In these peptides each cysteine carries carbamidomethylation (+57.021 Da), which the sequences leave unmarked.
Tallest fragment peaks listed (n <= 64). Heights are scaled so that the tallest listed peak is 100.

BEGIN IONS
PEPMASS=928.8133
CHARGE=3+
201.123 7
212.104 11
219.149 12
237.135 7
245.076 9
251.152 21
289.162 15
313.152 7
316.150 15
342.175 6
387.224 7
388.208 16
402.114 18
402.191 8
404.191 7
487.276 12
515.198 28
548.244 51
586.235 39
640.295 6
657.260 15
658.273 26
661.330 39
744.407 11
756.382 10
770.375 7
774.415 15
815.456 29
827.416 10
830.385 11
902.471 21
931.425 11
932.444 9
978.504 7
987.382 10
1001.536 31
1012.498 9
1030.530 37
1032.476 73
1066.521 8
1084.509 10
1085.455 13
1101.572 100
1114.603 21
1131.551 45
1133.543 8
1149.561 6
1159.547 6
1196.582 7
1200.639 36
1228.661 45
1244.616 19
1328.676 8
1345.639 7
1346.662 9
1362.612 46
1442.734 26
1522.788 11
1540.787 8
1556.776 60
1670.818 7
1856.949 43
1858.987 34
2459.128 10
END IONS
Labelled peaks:
251.152: b2
313.152: int. PNT
388.208: b3
487.276: b4
744.407: b7
770.375: y14-NH3 2+
815.456: b8
830.385: y7
931.425: y8
1001.536: b9
1012.498: y18-NH3 2+
1032.476: y9
1114.603: b10
1131.551: y10
1149.561: y21 2+
1228.661: b11
1244.616: y11
1328.676: y12-NH3
1522.788: b14-H2O
1540.787: b14
1556.776: y14
1670.818: y15
Call: LHHVSGLAWLNPNTLVTTSHDACIK
Match probability: 0.99
Modifications: only the fixed ones
Monoisotopic mass: 2783.4177 Da
Precursor error: +0.1 ppm
Bond coverage: 13 of 24
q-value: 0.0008
Taxon: Danio rerio
Measured neutral mass: 2783.418 Da
Residues whose order the peaks leave open: L1-H2, S5-L7, P12-T14, S19-K25

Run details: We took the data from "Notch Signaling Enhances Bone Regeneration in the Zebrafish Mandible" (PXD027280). The biological source of the sample is Danio rerio. Proteins were proteolysed with trypsin. Recorded on Q Exactive HF. The software merged each recognised isotope cluster into one peak at charge 1.